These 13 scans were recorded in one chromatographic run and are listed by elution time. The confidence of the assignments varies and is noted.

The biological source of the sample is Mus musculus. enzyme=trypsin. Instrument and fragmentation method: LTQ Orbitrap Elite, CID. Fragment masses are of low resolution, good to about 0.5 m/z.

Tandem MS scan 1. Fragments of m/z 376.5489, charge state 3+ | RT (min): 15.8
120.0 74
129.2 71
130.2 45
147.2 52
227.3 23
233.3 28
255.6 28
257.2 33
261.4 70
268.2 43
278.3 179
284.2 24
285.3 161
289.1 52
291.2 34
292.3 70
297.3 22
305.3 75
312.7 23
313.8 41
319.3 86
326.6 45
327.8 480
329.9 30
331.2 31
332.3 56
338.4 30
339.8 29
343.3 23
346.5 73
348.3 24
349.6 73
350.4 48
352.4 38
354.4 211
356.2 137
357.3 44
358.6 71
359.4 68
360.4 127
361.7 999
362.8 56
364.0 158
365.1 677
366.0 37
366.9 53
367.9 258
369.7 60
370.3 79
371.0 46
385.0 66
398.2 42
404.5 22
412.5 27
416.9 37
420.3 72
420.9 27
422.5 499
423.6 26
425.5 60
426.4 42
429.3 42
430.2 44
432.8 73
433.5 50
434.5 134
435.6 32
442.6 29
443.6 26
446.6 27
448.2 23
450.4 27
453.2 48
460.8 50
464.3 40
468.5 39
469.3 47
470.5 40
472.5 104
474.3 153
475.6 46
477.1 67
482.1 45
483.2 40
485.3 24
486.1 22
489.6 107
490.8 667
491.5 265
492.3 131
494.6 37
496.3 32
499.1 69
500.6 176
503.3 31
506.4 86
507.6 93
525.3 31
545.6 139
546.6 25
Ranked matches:
1. FHK(cam)IANVNK (prob. 90%)
Chemical formula: C51H82N16O13
Theoretical neutral mass: 1126.6247 Da
Matched intensity: 26%
Labelled peaks:
| m/z | ion |
|---|---|
| 147.2 | y1 |
| 285.3 | b2 |
| 327.8 | b5²⁺ or y8³⁺ |
| 360.4 | y3 |
| 422.5 | y7²⁺ |
| 434.5 | b7²⁺ |
| 474.3 | y4 |
| 490.8 | y8²⁺ |
| 545.6 | y5 |
| 546.6 | y5 13C |

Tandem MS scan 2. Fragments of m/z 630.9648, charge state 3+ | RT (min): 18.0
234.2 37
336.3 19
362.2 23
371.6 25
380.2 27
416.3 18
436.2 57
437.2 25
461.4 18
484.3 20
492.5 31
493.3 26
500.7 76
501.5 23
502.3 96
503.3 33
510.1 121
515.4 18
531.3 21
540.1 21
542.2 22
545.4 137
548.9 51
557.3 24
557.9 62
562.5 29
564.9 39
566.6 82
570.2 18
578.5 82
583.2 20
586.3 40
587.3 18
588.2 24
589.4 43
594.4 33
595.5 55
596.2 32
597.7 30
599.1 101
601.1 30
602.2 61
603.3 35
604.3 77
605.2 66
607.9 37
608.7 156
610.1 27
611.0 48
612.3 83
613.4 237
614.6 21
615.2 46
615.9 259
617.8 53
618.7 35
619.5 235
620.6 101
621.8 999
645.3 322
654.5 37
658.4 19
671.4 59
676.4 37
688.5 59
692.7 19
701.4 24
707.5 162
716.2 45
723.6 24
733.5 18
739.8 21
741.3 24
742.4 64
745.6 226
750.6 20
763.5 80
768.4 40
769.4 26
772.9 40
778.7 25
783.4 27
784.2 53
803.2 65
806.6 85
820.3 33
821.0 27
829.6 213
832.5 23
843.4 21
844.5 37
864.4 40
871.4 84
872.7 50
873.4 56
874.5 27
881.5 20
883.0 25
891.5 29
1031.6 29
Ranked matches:
1. (cam)-RQAEEAEEQSNTNLSK (prob. 55%)
2. RQAE(cam)EAEEQSNTNLSK (prob. 15%)
Labelled peaks (first sequence):
| m/z | ion |
|---|---|
| 234.2 | y2 |
| 542.2 | b4 |
| 545.4 | y5-NH3 |
| 562.5 | y5 |
| 608.7 | b10²⁺ |
| 671.4 | b5 |
| 676.4 | y6 |
| 742.4 | b6 |
| 763.5 | y7 |
| 829.6 | b14²⁺ |
| 871.4 | b7 |
| 891.5 | y8 |

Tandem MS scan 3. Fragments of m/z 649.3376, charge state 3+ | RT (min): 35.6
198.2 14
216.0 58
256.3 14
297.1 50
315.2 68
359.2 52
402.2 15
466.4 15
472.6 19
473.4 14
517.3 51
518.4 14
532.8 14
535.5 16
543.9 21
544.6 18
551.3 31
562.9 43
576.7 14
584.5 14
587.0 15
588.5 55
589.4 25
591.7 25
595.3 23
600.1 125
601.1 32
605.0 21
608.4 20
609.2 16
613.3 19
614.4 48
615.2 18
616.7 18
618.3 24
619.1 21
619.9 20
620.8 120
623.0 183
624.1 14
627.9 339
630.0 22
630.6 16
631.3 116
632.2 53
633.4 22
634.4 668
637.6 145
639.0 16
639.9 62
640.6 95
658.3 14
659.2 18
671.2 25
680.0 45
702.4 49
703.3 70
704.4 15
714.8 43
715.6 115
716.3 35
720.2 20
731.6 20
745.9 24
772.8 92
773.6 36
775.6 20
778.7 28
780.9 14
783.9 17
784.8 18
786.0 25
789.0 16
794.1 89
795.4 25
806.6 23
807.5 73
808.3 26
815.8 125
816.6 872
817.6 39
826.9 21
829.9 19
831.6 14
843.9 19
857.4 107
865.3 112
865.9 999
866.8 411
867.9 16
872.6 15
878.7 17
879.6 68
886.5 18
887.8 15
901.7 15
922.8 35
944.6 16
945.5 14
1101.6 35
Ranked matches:
1. SKVSDLTQ(deam)AANKNNDALR (prob. 45%)
2. SKVSDLTQAANKN(deam)NDALR (prob. 25%)
3. SKVSDLTQAAN(deam)KNNDALR (prob. 15%)
Protein match: Desmin (Des, P31001)
Location: 297-314
Labelled peaks (first sequence):
| m/z | ion |
|---|---|
| 216.0 | b2 |
| 297.1 | b3-H2O |
| 315.2 | b3 |
| 359.2 | y3 |
| 517.3 | b5 |
| 518.4 | b5 13C |
| 543.9 | y10²⁺ |
| 608.4 | y11²⁺ |
| 620.8 | y17³⁺ |
| 623.0 | b12²⁺ |
| 680.0 | b13²⁺ |
| 702.4 | y6 |
| 715.6 | y13²⁺ |
| 772.8 | y14²⁺ |
| 794.1 | b15²⁺ |
| 816.6 | y15²⁺ |
| 857.4 | y16-NH3²⁺ or y16-H2O²⁺ |
| 865.9 | y16²⁺ |

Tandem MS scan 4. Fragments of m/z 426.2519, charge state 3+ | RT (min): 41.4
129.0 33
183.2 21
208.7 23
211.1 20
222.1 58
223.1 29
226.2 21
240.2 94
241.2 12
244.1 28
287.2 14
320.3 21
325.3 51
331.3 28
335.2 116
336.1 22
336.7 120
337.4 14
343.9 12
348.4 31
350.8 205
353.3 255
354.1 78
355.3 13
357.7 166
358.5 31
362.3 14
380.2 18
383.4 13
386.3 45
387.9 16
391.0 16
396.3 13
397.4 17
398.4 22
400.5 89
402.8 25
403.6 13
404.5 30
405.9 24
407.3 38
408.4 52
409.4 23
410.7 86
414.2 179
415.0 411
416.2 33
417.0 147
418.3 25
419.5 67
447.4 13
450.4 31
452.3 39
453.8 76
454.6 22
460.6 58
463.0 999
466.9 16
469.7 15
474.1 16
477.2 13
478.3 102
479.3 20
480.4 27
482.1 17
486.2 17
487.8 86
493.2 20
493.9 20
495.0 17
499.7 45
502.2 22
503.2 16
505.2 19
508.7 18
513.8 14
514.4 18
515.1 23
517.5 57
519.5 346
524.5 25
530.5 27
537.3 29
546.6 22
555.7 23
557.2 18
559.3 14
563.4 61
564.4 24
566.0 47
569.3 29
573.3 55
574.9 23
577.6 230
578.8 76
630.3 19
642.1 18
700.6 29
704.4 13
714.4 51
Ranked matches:
1. (pyro)-EKIPLHVFSPK (prob. 70%)
Labelled peaks:
| m/z | ion |
|---|---|
| 222.1 | b2-H2O |
| 240.2 | b2 |
| 244.1 | y2 |
| 331.3 | y3 |
| 335.2 | b3-H2O |
| 350.8 | b6²⁺ |
| 353.3 | b3 |
| 354.1 | b3 13C |
| 357.7 | y6²⁺ |
| 400.5 | b7²⁺ |
| 414.2 | y7²⁺ |
| 450.4 | b4 |
| 463.0 | y8²⁺ |
| 478.3 | y4 |
| 479.3 | y4 13C |
| 519.5 | y9²⁺ |
| 563.4 | b5 |
| 564.4 | b5 13C |
| 714.4 | y6 |

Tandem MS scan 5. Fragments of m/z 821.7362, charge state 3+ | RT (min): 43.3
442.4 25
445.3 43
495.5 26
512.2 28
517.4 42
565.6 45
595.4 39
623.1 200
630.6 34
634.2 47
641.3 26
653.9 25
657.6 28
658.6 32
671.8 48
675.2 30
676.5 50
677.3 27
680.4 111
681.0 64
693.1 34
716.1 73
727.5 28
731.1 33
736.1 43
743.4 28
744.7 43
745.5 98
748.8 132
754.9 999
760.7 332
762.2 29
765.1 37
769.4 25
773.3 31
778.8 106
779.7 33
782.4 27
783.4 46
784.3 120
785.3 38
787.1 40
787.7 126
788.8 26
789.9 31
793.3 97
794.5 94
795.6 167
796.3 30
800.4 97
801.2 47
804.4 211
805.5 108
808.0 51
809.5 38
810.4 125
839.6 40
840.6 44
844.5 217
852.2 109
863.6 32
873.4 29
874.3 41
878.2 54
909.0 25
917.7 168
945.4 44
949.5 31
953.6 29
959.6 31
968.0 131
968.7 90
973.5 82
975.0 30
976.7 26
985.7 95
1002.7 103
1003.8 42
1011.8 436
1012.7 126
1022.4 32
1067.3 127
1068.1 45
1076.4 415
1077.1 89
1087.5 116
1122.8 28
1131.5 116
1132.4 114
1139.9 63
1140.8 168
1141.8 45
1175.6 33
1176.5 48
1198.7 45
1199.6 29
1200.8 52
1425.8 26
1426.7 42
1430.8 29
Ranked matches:
1. LAQESTMDVENDKQQ(deam)LDEKLK (prob. 40%)
2. LAQESTMDVENDKQ(deam)QLDEKLK (prob. 40%)
3. LAQESTMDVEN(deam)DKQQLDEKLK (prob. 15%)
Protein match: Myosin-1 (Myh1, Q5SX40)
Location: 1068-1088
Labelled peaks (first sequence):
| m/z | ion |
|---|---|
| 517.4 | y4 |
| 680.4 | y11²⁺ |
| 727.5 | y6-H2O |
| 743.4 | b7-H2O |
| 745.5 | y6 |
| 760.7 | y19³⁺ |
| 784.3 | y20³⁺ |
| 794.5 | y13²⁺ |
| 795.6 | b14²⁺ |
| 852.2 | y14²⁺ |
| 917.7 | y15²⁺ |
| 968.0 | y16²⁺ |
| 1002.7 | y8 or y17-H2O²⁺ |
| 1011.8 | y17²⁺ |
| 1076.4 | y18²⁺ |
| 1175.6 | y20²⁺ |

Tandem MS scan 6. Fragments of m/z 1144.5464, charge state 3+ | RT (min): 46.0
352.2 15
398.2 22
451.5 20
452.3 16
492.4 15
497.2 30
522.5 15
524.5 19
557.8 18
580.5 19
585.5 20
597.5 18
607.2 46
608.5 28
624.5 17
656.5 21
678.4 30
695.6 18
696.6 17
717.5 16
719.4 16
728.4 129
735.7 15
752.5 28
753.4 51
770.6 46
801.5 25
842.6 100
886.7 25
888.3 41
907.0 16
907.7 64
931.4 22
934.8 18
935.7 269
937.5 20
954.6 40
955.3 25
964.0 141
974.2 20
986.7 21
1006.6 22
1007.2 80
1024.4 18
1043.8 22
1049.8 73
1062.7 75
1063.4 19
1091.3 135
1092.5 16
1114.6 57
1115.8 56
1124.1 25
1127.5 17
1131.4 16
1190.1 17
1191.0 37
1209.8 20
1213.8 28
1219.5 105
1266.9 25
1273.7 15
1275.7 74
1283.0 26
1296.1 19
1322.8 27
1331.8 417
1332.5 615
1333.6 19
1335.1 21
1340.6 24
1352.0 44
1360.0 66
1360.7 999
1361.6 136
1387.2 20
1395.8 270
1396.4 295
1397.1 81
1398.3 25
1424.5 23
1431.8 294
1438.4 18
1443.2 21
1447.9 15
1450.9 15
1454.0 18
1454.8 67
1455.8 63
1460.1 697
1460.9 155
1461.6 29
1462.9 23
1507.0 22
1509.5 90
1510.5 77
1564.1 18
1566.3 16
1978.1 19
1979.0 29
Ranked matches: no peptide assigned

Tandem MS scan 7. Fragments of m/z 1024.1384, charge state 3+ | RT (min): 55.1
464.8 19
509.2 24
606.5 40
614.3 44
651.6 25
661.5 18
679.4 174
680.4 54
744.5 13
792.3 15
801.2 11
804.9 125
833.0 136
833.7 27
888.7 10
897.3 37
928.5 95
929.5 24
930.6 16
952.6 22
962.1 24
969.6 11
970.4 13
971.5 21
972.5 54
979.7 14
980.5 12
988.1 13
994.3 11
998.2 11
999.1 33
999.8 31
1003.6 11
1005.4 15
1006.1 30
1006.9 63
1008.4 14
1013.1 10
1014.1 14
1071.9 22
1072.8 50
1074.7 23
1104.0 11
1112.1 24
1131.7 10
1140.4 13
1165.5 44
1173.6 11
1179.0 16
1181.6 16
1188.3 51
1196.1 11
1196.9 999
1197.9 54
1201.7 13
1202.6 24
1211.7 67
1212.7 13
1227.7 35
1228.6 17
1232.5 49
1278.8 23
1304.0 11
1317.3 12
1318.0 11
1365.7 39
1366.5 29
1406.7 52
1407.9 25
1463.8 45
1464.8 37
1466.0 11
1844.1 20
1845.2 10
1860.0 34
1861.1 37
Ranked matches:
1. GLP(ox)GPP(ox)GAP(ox)GPQGFQGPP(ox)GEPGEP(ox)GGSGPMGPR (prob. 35%)
Labelled peaks:
| m/z | ion |
|---|---|
| 606.5 | y13²⁺ |
| 614.3 | y6 |
| 679.4 | b8 |
| 680.4 | b8 13C |
| 833.0 | y18²⁺ |
| 897.3 | y19²⁺ |
| 928.5 | y10 |
| 929.5 | y10 13C |
| 1074.7 | b12 |
| 1196.9 | y25²⁺ |
| 1211.7 | y13 |
| 1212.7 | y13 13C |
| 1278.8 | b14 |
| 1365.7 | y29²⁺ |
| 1406.7 | b15 |
| 1407.9 | b15 13C |
| 1463.8 | b16 |
| 1464.8 | b16 13C |
| 1860.0 | b20 |
| 1861.1 | b20 13C |

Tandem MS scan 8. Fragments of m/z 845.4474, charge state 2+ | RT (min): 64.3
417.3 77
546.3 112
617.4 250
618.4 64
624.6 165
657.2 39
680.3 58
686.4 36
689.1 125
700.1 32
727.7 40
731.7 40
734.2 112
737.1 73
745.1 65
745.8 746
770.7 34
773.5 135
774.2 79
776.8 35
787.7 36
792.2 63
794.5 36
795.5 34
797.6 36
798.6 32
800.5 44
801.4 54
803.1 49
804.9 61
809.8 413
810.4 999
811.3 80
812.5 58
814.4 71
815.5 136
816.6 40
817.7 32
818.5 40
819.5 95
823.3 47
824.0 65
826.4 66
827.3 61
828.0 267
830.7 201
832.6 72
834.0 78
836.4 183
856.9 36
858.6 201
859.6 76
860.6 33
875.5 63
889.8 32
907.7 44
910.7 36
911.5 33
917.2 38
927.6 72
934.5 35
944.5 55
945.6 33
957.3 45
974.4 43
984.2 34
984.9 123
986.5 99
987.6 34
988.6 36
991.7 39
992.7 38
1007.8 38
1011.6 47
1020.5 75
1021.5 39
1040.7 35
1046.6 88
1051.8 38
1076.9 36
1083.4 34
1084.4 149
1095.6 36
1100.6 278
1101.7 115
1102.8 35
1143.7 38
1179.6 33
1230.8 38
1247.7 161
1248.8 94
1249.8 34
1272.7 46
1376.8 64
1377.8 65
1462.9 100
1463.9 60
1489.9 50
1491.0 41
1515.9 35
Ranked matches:
1. AQLEFNQ(deam)IKAEIER (prob. 50%)
2. AQLEFN(deam)QIKAEIER (prob. 25%)
3. AQ(deam)LEFNQIKAEIER (prob. 5%)
Labelled peaks (first sequence):
| m/z | ion |
|---|---|
| 417.3 | y3 |
| 546.3 | y4 |
| 617.4 | y5 |
| 618.4 | y5 13C |
| 686.4 | b6-NH3 |
| 745.8 | y12²⁺ |
| 809.8 | y13²⁺ |
| 814.4 | b7-H2O |
| 832.6 | b7 |
| 836.4 | precursor-H2O²⁺ |
| 858.6 | y7 |
| 859.6 | y7 13C |
| 927.6 | b8-H2O |
| 945.6 | b8 |
| 1101.7 | y9 |
| 1102.8 | y9 13C |
| 1230.8 | y10-H2O |
| 1248.8 | y10 |
| 1249.8 | y10 13C |
| 1377.8 | y11 |
| 1515.9 | b13 |

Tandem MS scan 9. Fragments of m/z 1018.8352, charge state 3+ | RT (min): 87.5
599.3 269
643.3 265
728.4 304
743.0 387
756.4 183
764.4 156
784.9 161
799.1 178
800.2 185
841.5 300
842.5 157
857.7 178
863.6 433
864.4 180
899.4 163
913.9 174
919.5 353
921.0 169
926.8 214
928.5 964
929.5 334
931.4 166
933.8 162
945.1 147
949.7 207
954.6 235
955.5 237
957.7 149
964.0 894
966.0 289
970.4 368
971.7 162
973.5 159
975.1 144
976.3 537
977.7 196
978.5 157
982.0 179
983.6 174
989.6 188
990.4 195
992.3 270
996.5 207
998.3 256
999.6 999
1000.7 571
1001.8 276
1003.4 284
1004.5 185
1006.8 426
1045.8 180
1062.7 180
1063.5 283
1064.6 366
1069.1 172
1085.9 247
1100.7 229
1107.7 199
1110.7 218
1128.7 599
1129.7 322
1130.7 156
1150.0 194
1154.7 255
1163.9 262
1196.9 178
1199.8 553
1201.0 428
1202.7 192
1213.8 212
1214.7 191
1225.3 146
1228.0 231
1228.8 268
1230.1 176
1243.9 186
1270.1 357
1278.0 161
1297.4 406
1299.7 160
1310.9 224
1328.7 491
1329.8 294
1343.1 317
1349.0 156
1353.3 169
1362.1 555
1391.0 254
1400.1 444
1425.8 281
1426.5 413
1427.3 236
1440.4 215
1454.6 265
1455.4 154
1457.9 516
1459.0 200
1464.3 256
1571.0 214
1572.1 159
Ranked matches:
1. KQIEQEKSELQAALEEAEASLEHEEGK with an M+1 precursor (prob. 65%)
2. KQIEQEKSELQ(deam)AALEEAEASLEHEEGK (prob. 15%)
Labelled peaks (first sequence):
| m/z | ion |
|---|---|
| 599.3 | y5 |
| 728.4 | y6 |
| 756.4 | b6 |
| 799.1 | b14²⁺ |
| 841.5 | y7 |
| 842.5 | y7 13C |
| 863.6 | b15²⁺ |
| 921.0 | y17²⁺ |
| 928.5 | y8 or b16²⁺ |
| 954.6 | b8-NH3 or b17-H2O²⁺ |
| 964.0 | b17²⁺ |
| 971.7 | b8 |
| 976.3 | y26³⁺ |
| 977.7 | y18²⁺ |
| 999.6 | y9 |
| 1000.7 | y9 13C |
| 1085.9 | y20²⁺ |
| 1100.7 | b9 |
| 1110.7 | y10-H2O |
| 1128.7 | y10 |
| 1129.7 | y10 13C |
| 1150.0 | y21²⁺ |
| 1163.9 | b21²⁺ |
| 1199.8 | y11 |
| 1201.0 | y11 13C |
| 1213.8 | b10 |
| 1214.7 | b10 13C |
| 1328.7 | y12 |
| 1329.8 | y12 13C |
| 1343.1 | y24²⁺ |
| 1425.8 | b25²⁺ |
| 1454.6 | b26²⁺ or y26-H2O²⁺ |
| 1457.9 | y13 |
| 1459.0 | y13 13C |
| 1571.0 | y14 |
| 1572.1 | y14 13C |

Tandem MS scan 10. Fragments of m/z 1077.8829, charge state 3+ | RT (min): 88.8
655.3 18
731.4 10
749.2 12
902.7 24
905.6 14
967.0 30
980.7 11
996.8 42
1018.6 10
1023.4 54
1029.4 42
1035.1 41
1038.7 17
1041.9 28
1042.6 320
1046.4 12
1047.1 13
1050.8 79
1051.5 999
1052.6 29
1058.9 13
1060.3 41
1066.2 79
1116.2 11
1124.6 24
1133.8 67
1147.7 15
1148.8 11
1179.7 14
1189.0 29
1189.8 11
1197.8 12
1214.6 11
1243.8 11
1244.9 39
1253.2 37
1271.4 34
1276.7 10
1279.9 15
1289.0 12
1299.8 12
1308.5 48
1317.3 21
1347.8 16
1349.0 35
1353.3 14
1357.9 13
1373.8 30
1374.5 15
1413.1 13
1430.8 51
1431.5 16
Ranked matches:
1. ENKNLQQEISDLTEQ(deam)IAEGGKHIHELEK (prob. 65%)
2. ENKNLQQEISDLTEQIAEGGKHIHELEK with an M+1 precursor (prob. 10%)
Labelled peaks (first sequence):
| m/z | ion |
|---|---|
| 967.0 | y17²⁺ |
| 1042.6 | b18²⁺ |
| 1124.6 | y20²⁺ |
| 1189.0 | y21²⁺ |
| 1253.2 | y22²⁺ |
| 1317.3 | y23²⁺ |
| 1373.8 | y24²⁺ |
| 1430.8 | y25²⁺ |

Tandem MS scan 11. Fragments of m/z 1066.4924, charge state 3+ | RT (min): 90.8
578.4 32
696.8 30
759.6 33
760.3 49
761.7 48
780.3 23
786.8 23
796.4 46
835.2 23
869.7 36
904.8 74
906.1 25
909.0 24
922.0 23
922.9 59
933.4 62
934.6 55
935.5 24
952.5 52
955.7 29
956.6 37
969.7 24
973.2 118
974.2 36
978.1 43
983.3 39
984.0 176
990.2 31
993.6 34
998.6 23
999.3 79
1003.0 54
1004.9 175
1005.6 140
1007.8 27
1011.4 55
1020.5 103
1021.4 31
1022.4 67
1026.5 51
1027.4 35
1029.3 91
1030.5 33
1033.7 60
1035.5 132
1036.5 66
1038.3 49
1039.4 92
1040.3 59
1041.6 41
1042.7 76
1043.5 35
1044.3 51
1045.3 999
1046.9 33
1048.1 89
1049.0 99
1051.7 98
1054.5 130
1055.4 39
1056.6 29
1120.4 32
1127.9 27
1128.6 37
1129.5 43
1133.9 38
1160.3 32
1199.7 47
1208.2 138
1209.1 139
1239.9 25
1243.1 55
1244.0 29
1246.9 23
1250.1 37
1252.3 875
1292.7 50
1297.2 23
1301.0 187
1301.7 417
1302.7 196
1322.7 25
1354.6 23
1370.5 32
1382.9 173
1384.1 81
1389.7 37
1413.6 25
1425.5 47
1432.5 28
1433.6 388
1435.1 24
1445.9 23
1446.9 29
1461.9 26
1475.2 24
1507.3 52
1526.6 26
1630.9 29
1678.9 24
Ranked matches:
1. AIM(ox)TYVSC(cam)FYHAFAGAEQAETAANRIC(cam)K with an M+1 precursor (prob. 40%)
2. AIM(ox)TYVSC(cam)FYHAFAGAEQ(deam)AETAANRIC(cam)K (prob. 25%)
3. AIM(ox)TYVSC(cam)FYHAFAGAEQAETAAN(deam)RIC(cam)K (prob. 5%)
Labelled peaks (first sequence):
| m/z | ion |
|---|---|
| 933.4 | y8 |
| 973.2 | y18²⁺ |
| 1004.9 | y26³⁺ |
| 1054.5 | y19²⁺ |
| 1208.2 | y21²⁺ |
| 1301.0 | y23²⁺ |
| 1382.9 | y24²⁺ |
| 1389.7 | b11 |
| 1433.6 | y25²⁺ |

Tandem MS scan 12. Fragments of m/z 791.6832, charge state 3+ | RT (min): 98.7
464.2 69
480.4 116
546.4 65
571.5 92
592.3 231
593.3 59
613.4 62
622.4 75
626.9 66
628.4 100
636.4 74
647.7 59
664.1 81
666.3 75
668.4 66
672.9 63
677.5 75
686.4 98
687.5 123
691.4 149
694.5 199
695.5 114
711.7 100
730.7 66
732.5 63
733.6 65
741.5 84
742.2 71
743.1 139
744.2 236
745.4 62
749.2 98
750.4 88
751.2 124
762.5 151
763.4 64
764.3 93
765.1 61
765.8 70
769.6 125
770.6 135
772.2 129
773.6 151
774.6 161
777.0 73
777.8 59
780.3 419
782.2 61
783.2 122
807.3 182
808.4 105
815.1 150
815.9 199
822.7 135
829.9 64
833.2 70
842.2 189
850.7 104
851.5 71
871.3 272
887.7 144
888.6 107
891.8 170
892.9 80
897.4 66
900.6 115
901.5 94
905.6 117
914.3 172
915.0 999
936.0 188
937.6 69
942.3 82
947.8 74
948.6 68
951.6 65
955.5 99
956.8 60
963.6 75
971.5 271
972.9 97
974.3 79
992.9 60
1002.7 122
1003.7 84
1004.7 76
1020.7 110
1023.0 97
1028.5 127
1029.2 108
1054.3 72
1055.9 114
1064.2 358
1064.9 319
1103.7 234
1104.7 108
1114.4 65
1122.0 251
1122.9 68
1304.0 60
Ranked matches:
1. MDADLSQLQTEVEEAVQEC(cam)R and a sodium ion in place of a proton (+21.982 Da), position not fixed by the fragments (prob. 90%)
Protein match: Myosin-7 (Myh7, Q91Z83)
Location: 1730-1749
Labelled peaks:
| m/z | ion |
|---|---|
| 464.2 | y3 |
| 546.4 | b5 |
| 592.3 | y4 |
| 593.3 | y4 13C |
| 686.4 | y11²⁺ |
| 691.4 | y5 |
| 762.5 | y6 |
| 763.4 | y6 13C |
| 807.3 | y13²⁺ |
| 842.2 | b15²⁺ |
| 871.3 | y14²⁺ |
| 955.5 | b17²⁺ |
| 1002.7 | b9 or y8-H2O |
| 1020.7 | y8 |
| 1028.5 | y17²⁺ |
| 1064.2 | y18²⁺ |
| 1103.7 | b10 |
| 1104.7 | b10 13C |
| 1122.0 | y19²⁺ |

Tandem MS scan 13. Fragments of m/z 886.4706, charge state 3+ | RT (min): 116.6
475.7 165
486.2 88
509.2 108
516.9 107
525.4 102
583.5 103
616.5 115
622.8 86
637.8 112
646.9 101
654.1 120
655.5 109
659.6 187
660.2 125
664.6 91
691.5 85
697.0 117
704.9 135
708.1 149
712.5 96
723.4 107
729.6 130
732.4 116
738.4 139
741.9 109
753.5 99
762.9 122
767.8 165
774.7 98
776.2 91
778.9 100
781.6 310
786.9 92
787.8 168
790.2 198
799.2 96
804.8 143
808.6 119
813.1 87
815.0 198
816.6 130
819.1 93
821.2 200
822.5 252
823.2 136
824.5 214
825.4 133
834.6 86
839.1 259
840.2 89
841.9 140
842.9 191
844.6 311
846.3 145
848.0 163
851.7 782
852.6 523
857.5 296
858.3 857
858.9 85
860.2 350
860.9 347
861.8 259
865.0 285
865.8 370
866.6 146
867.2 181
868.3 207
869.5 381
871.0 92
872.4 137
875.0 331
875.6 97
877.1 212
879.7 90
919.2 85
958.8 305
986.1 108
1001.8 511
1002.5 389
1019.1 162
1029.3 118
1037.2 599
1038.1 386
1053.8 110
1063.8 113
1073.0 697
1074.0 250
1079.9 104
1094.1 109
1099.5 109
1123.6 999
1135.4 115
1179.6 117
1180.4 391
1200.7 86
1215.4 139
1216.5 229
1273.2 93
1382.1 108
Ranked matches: no reliable match